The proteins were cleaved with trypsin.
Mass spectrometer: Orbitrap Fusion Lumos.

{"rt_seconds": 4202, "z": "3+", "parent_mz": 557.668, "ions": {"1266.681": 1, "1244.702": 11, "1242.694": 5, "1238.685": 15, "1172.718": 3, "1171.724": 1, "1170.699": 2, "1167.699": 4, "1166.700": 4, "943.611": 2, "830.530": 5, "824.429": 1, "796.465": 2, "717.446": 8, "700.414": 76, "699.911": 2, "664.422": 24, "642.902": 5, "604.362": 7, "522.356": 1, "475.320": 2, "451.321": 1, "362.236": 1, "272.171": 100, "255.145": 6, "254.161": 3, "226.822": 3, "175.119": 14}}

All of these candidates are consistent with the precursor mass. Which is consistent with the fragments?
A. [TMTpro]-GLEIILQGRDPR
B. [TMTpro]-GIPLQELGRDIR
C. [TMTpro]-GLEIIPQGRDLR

Answer: A

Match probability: 99%
Explained peaks: 175.119 is y1, 272.171 is y2, 362.236 is b1, 475.320 is b2, 604.362 is b3, 717.446 is b4, 830.530 is b5, 943.611 is b6, 642.902 is b9++, 700.414 is b10++, 254.161 is y2-H2O, 255.145 is y2-NH3, 824.429 is y7-NH3